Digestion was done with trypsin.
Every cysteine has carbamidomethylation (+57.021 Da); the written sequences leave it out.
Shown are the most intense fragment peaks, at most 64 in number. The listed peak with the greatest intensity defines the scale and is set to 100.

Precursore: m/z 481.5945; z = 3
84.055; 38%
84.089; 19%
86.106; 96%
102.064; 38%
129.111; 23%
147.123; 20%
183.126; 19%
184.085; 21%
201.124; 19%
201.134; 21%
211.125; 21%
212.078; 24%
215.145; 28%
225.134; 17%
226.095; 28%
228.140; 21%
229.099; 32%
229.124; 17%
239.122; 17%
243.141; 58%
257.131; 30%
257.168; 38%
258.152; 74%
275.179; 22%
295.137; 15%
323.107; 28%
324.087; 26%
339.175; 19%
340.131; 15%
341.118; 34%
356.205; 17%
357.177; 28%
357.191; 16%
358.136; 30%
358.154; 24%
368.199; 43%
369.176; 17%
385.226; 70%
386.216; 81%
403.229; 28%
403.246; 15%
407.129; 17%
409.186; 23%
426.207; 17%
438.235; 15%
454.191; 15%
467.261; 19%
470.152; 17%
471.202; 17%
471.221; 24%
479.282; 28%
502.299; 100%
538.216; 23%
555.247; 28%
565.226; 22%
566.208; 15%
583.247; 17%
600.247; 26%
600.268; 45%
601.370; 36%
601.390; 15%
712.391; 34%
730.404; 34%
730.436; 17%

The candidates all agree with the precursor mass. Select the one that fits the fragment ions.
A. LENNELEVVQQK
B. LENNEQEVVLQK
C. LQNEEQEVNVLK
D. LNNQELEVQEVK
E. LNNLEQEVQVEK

LENNELEVVQQK (A).

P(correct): 0.99
Interpreted peaks:
502.299,y4
243.141,y4-NH3++
600.268,b5
601.370,y5
730.404,y6
712.391,y6-H2O
358.136,internal ENN
403.229,y3
357.177,b3
471.221,b4
583.247,b5-NH3
357.191,y6-NH3++
454.191,b4-NH3